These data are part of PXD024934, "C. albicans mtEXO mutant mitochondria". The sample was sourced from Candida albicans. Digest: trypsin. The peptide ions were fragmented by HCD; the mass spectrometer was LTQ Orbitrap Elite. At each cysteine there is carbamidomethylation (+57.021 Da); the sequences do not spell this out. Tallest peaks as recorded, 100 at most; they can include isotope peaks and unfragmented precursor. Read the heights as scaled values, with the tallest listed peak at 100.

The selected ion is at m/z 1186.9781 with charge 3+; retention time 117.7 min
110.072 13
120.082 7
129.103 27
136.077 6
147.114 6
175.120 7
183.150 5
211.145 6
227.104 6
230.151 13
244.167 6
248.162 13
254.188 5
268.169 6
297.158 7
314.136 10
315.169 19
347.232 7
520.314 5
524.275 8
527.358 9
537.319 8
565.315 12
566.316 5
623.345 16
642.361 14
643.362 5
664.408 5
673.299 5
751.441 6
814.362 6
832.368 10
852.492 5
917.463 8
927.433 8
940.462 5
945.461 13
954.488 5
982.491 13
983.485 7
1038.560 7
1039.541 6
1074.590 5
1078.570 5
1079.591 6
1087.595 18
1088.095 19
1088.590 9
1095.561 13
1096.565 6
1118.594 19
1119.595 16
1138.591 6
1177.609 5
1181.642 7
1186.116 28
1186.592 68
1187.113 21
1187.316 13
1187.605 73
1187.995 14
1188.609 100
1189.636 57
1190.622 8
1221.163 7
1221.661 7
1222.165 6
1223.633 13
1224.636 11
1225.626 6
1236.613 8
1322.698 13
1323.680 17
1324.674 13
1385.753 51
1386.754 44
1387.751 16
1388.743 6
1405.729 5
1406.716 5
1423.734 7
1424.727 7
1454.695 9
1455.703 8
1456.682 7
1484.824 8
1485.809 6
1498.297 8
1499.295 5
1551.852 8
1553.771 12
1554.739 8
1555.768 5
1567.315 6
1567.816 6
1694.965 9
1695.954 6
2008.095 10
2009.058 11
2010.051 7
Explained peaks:
110.072	imm. H
120.082	imm. F
129.103	y1-H2O
147.114	y1
183.150	int(PI-CO)
211.145	int(PI)
227.104	int(PE)
230.151	y2-H2O
248.162	y2
268.169	int(PVA)
297.158	b3-H2O
314.136	int(PES)
315.169	b3
347.232	y3
524.275	int(PESPI)
537.319	a5
565.315	b5
566.316	b5 13C
623.345	int(PESPIV)
664.408	y6
954.488	a10
982.491	b10
1087.595	b21 2+
1088.095	b21 2+ 13C
1088.590	b21 2+ 13C2
1095.561	b11
1096.565	b11 13C
1118.594	y11
1119.595	y11 13C
1189.636	y12
1221.163	b24 2+
1221.661	b24 2+ 13C
1222.165	b24 2+ 13C2
1223.633	b12
1224.636	b12 13C
1322.698	b13
1385.753	y14
1386.754	y14 13C
1387.751	y14 13C2
1388.743	y14 13C3
1405.729	b14-H2O
1406.716	b14-NH3
1423.734	b14
1424.727	b14 13C
1484.824	y15
1551.852	b15
1694.965	y17
1695.954	y17 13C
2008.095	y20
ID: NSILHGGTMALQVTKPESPIVPVAPDNGAFAVVTK (99%)
Mods: none | Molecular formula: C159H260N42O48S | Calculated monoisotopic mass: 3557.8916 Da | Explained intensity: 49% | Bond coverage: 17 of 34 | Protein's organism: Candida albicans | Order taken from the database: N1-I3, L4-H5, G6-A10, P16-S18, P19-I20, P22-V23, P25-A29, F30-V32